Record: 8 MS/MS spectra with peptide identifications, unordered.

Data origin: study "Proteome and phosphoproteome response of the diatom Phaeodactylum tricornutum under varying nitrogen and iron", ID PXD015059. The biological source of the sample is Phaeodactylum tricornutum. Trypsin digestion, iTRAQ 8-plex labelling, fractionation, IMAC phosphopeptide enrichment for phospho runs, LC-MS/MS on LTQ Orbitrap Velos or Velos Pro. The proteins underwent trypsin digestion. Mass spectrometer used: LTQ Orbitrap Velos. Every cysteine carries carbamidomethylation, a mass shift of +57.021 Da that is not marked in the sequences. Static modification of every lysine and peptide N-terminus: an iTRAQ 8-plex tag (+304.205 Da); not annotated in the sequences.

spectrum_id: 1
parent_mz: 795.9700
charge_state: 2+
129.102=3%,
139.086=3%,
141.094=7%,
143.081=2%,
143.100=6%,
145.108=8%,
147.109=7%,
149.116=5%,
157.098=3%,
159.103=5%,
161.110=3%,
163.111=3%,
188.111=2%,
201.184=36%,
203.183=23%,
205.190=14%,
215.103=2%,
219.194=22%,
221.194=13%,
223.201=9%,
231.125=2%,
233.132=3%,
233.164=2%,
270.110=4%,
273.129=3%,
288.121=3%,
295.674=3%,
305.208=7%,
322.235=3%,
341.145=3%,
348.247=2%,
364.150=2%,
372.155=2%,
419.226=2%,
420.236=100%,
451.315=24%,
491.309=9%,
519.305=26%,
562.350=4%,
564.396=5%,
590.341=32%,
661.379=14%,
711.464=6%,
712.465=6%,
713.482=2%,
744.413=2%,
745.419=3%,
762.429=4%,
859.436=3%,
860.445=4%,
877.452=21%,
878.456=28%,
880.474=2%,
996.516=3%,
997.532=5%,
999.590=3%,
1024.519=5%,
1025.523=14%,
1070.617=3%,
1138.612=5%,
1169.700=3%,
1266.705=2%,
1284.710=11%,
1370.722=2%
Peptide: DVAATDFIK at M+3
Conf.: almost certain
Competing matches: -
Chemical formula: C58[13C]14H118N16[15N]2O21
From protein: 40S ribosomal protein S19 (PTTT1_LOCUS40327, A0A8J9X714)
Residues the ladder does not order: none
Identified fragments:
| m/z | ion |
|---|---|
| 143.081 | int AA |
| 305.208 | cleaved tag |
| 364.150 | int TDF |
| 420.236 | b(1) |
| 451.315 | y(1) |
| 491.309 | a(2) |
| 519.305 | b(2) |
| 562.350 | a(3) |
| 564.396 | y(2) |
| 590.341 | b(3) |
| 661.379 | b(4) |
| 711.464 | y(3) |
| 712.465 | y(3) isotope |
| 744.413 | b(5)-H2O |
| 745.419 | b(5)-H2O isotope |
| 762.429 | b(5) |
| 859.436 | b(6)-H2O |
| 860.445 | b(6)-H2O isotope |
| 877.452 | b(6) |
| 878.456 | b(6) isotope |
| 1024.519 | b(7) |
| 1025.523 | b(7) isotope |

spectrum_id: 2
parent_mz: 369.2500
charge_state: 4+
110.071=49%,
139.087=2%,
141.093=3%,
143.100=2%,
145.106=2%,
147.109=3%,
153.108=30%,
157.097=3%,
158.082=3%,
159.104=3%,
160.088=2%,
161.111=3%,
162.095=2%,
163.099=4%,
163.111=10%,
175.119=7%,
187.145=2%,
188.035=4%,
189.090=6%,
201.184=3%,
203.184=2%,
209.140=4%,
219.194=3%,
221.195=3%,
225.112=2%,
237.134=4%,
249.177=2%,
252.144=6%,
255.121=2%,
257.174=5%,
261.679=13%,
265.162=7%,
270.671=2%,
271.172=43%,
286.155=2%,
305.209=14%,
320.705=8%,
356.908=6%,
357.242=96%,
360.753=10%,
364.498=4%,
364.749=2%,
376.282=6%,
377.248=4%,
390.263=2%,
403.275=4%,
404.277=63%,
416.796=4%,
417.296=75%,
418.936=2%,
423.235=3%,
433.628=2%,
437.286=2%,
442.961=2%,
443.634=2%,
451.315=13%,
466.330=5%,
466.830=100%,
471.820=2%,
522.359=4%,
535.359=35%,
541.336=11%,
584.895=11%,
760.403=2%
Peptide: VHVLLKR at M+1
Conf.: highly likely
Competing matches: -
Chemical formula: C54[13C]14H121N19[15N]2O14
From protein: Ancillary SecYEG translocon subunit/Cell division coordinator CpoB TPR domain-containing protein (PTTT1_LOCUS40131, A0A8J9SBI4)
Residues the ladder does not order: L5-K6
Identified fragments:
| m/z | ion |
|---|---|
| 110.071 | Imm-H |
| 175.119 | y(1) |
| 209.140 | int HV-CO |
| 237.134 | int HV |
| 271.172 | b(2)++ |
| 305.209 | cleaved tag |
| 320.705 | b(3)++ |
| 357.242 | y(6)+++ |
| 360.753 | y(3)++ |
| 364.498 | p-H2O++++ |
| 364.749 | p-NH3++++ |
| 376.282 | a(1) |
| 377.248 | b(4)++ |
| 404.277 | b(1) |
| 417.296 | y(4)++ |
| 433.628 | b(6)+++ |
| 466.830 | y(5)++ |
| 535.359 | y(6)++ |
| 541.336 | b(2) |

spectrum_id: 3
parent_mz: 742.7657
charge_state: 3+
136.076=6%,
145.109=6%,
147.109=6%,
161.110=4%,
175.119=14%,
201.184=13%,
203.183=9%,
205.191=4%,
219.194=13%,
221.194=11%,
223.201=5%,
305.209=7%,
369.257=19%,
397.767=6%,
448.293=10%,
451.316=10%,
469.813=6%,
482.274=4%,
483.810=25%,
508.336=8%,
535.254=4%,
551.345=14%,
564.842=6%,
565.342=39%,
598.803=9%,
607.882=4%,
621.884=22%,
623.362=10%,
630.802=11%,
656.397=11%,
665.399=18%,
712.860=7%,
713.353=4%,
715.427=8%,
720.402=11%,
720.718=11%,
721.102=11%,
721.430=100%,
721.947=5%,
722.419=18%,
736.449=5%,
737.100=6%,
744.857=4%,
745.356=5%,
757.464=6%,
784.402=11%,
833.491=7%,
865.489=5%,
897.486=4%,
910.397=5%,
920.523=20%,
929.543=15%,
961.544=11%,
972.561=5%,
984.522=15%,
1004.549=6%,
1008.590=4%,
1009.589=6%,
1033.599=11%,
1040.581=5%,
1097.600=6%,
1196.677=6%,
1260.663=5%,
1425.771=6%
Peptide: KGTAYISIAM(diox)YVIR
Conf.: highly likely
Competing matches: -
Chemical formula: C87[13C]14H168N24[15N]2O27S
From protein: Iron starvation induced protein (ISIP2A, B7FYL2)
Residues the ladder does not order: M10-Y11, V12-I13
Identified fragments:
| m/z | ion |
|---|---|
| 136.076 | Imm-Y |
| 175.119 | y(1) |
| 369.257 | b(1)++ |
| 397.767 | b(2)++ |
| 448.293 | b(3)++ |
| 483.810 | b(4)++ |
| 565.342 | b(5)++ |
| 621.884 | b(6)++ |
| 656.397 | b(7)-H2O++ |
| 665.399 | b(7)++ |
| 713.353 | y(5) |
| 721.947 | b(8)++ |
| 737.100 | p-NH3+++ |
| 757.464 | b(9)++ |
| 784.402 | y(6) |
| 897.486 | y(7) |
| 920.523 | b(11)++ |
| 961.544 | b(12)-NH3++ |
| 984.522 | y(8) |
| 1097.600 | y(9) |
| 1260.663 | y(10) |

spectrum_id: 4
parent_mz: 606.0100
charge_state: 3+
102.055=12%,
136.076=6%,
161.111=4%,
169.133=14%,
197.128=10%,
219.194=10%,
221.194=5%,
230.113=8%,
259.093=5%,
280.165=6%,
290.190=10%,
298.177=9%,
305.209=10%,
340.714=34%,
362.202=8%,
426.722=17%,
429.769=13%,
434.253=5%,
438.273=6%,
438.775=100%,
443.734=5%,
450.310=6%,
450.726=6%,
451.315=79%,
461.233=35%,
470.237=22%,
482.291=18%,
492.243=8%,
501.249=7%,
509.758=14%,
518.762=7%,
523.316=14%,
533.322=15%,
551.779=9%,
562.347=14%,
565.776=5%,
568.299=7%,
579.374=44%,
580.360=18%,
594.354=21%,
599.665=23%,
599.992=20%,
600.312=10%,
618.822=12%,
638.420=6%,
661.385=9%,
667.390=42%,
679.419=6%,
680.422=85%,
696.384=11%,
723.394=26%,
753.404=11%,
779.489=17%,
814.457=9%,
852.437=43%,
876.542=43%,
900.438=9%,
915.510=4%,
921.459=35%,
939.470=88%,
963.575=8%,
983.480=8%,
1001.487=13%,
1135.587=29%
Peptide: FAAEESPVTQK at M+1
Conf.: almost certain
Competing matches: -
Chemical formula: C67[13C]14H131N19[15N]2O25
From protein: Uncharacterized protein (PTTT1_LOCUS50242, A0A8J9SHP5)
Residues the ladder does not order: F1-A2
Identified fragments:
| m/z | ion |
|---|---|
| 102.055 | Imm-E |
| 169.133 | int PV-CO |
| 197.128 | int PV |
| 230.113 | int TQ |
| 259.093 | int EE |
| 280.165 | int PVT-H2O |
| 290.190 | y(2)++ |
| 298.177 | int PVT |
| 305.209 | cleaved tag |
| 340.714 | y(3)++ |
| 429.769 | y(5)-H2O++ |
| 438.775 | y(5)++ |
| 451.315 | y(1) |
| 482.291 | y(6)++ |
| 523.316 | b(2) |
| 562.347 | y(2)-NH3 |
| 579.374 | y(2) |
| 594.354 | b(3) |
| 599.665 | p-H2O+++ |
| 599.992 | p-NH3+++ |
| 680.422 | y(3) |
| 723.394 | b(4) |
| 779.489 | y(4) |
| 852.437 | b(5) |
| 876.542 | y(5) |
| 921.459 | b(6)-H2O |
| 939.470 | b(6) |
| 963.575 | y(6) |
| 1135.587 | b(8) |

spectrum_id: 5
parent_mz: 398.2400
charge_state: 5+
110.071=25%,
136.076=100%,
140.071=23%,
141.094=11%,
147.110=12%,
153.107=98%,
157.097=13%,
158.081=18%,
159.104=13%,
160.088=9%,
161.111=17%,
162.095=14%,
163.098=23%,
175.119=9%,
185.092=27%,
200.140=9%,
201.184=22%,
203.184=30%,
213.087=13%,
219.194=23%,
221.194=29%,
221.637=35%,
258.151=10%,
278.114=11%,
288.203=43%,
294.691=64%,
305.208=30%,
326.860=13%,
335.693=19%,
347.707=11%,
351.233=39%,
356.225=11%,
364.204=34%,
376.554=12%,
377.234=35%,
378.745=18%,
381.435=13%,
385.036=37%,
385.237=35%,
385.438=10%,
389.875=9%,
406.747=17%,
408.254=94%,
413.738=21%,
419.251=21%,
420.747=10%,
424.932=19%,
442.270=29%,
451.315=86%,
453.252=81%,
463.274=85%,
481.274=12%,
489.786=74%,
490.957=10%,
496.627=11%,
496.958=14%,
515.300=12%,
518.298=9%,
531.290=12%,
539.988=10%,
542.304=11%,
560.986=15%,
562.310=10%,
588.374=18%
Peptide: HLDGIKDM(ox)K at M+2
Conf.: almost certain
Competing matches: -
Chemical formula: C66[13C]21H149N22[15N]3O24S
From protein: Small ribosomal subunit protein uS2c (rps2, A0T0E0)
Residues the ladder does not order: L2-D3
Identified fragments:
| m/z | ion |
|---|---|
| 110.071 | Imm-H |
| 221.637 | b(1)++ |
| 335.693 | b(3)++ |
| 364.204 | b(4)++ |
| 385.036 | p-CH4SO^5 |
| 385.237 | p-CH4SO^5 isotope |
| 385.438 | p-CH4SO^5 2nd isotope |
| 420.747 | b(5)++ |
| 424.932 | b(6)+++ |
| 442.270 | b(1) |
| 451.315 | y(1) |
| 463.274 | b(7)+++ |
| 515.300 | y(8)+++ |

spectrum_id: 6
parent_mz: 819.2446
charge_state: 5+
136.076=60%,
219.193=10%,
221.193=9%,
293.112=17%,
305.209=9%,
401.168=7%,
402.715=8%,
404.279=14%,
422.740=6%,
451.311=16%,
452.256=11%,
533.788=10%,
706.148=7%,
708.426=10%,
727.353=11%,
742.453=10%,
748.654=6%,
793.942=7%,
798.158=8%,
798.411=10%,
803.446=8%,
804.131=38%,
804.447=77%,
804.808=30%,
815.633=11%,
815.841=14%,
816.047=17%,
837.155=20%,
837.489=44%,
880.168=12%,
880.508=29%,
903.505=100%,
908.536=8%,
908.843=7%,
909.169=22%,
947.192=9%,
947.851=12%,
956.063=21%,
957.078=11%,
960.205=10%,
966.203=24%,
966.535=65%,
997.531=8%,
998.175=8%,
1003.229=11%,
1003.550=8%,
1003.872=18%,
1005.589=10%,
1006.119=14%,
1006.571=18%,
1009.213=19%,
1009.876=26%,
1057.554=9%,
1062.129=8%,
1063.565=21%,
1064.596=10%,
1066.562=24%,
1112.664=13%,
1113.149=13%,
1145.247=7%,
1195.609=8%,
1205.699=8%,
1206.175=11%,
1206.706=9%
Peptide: VGLDDVYEGNSEVDATIVSTEYDKKK at M+1
Conf.: highly likely
Competing matches: VGLDDVYEGN(deam)SEVDATIVSTEYDKKK, less likely
Chemical formula: C152[13C]28H292N42[15N]4O60
From protein: Large ribosomal subunit protein uL18 C-terminal eukaryotes domain-containing protein (PTTT1_LOCUS2792, A0A8J9RYD6)
Residues the ladder does not order: G2-D5, D14-A15, S19-K25
Identified fragments under the best match:
| m/z | ion |
|---|---|
| 136.076 | Imm-Y |
| 293.112 | int YE |
| 305.209 | cleaved tag |
| 404.279 | b(1) |
| 451.311 | y(1) |
| 708.426 | y(10)+++ |
| 804.131 | y(13)+++ |
| 804.447 | b(5) |
| 815.633 | p-NH3^5 |
| 815.841 | p-NH3^5 isotope |
| 816.047 | p-NH3^5 2nd isotope |
| 837.155 | y(14)+++ |
| 837.489 | y(14)+++ isotope |
| 880.168 | y(15)+++ |
| 880.508 | y(15)+++ isotope |
| 903.505 | b(6) |
| 909.169 | y(16)+++ |
| 947.192 | y(17)+++ |
| 956.063 | y(8)++ |
| 966.203 | y(18)+++ |
| 966.535 | y(18)+++ isotope |
| 1005.589 | y(9)++ |
| 1009.213 | y(19)+++ |
| 1062.129 | y(10)++ |
| 1063.565 | y(20)+++ |
| 1066.562 | b(7) |
| 1112.664 | y(11)++ |
| 1195.609 | b(8) |
| 1205.699 | y(13)++ |

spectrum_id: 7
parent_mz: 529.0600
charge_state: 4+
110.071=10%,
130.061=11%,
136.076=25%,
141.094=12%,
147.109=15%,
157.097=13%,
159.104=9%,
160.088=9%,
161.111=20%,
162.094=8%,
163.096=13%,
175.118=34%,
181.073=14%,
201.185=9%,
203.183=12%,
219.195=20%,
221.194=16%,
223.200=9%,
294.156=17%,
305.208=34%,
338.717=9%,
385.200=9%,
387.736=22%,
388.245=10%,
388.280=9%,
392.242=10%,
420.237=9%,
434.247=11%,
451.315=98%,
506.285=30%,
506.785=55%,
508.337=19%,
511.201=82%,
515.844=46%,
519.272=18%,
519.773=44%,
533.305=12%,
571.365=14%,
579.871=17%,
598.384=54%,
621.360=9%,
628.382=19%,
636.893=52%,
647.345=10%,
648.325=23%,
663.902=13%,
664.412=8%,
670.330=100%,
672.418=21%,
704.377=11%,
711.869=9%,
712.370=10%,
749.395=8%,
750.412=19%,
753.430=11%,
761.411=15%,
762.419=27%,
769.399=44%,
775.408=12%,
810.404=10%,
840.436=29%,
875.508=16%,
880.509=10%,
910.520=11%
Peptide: SYDVANQKFK at M+1
Conf.: almost certain
Competing matches: -
Chemical formula: C75[13C]21H154N23[15N]3O26
From protein: Chromosome partition protein Smc (PHATRDRAFT_40467, B7GBI3)
Residues the ladder does not order: Y2-D3
Identified fragments:
| m/z | ion |
|---|---|
| 136.076 | Imm-Y |
| 305.208 | cleaved tag |
| 392.242 | b(1) |
| 451.315 | y(1) |
| 515.844 | y(3)++ |
| 571.365 | y(4)-NH3++ |
| 579.871 | y(4)++ |
| 598.384 | y(2) |
| 628.382 | y(5)-NH3++ |
| 636.893 | y(5)++ |
| 663.902 | y(6)-NH3++ |
| 670.330 | b(3) |
| 672.418 | y(6)++ |
| 769.399 | b(4) |
| 840.436 | b(5) |

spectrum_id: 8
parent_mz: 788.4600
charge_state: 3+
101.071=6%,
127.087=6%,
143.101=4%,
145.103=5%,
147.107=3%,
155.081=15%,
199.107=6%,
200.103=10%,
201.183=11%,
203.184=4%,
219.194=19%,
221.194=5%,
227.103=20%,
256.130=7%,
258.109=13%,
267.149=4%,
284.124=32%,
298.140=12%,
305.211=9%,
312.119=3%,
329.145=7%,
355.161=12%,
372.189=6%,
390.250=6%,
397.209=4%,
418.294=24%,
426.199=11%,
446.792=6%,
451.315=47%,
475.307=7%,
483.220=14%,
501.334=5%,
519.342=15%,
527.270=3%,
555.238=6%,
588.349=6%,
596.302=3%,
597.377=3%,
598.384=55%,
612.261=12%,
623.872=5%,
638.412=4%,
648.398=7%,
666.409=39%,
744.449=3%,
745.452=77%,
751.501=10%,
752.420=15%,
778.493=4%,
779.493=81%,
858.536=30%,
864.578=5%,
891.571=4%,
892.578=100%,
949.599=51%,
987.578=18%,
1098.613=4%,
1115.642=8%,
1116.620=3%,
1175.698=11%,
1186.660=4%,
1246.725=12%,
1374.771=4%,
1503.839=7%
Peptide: LTFLIGPEAQEIFFK at M+2
Conf.: almost certain
Competing matches: -
Chemical formula: C100[13C]14H177N23[15N]2O28
From protein: Uncharacterized protein (PHATRDRAFT_31339, B7GEJ8)
Residues the ladder does not order: P7-E8
Identified fragments:
| m/z | ion |
|---|---|
| 101.071 | Imm-Q |
| 127.087 | int GP-CO |
| 155.081 | int GP |
| 199.107 | int PE-CO |
| 200.103 | int AQ |
| 227.103 | int PE |
| 258.109 | int QE |
| 284.124 | int GPE |
| 298.140 | int PEA |
| 305.211 | cleaved tag |
| 329.145 | int EAQ |
| 355.161 | int GPEA |
| 397.209 | int IGPE |
| 418.294 | b(1) |
| 426.199 | int PEAQ |
| 451.315 | y(1) |
| 501.334 | b(2)-H2O |
| 519.342 | b(2) |
| 555.238 | int PEAQE |
| 598.384 | y(2) |
| 638.412 | a(3) |
| 648.398 | b(3)-H2O |
| 666.409 | b(3) |
| 745.452 | y(3) |
| 751.501 | a(4) |
| 779.493 | b(4) |
| 858.536 | y(4) |
| 864.578 | a(5) |
| 892.578 | b(5) |
| 949.599 | b(6) |
| 987.578 | y(5) |
| 1098.613 | y(6)-NH3 |
| 1115.642 | y(6) |
| 1175.698 | b(8) |
| 1246.725 | b(9) |
| 1503.839 | b(11) |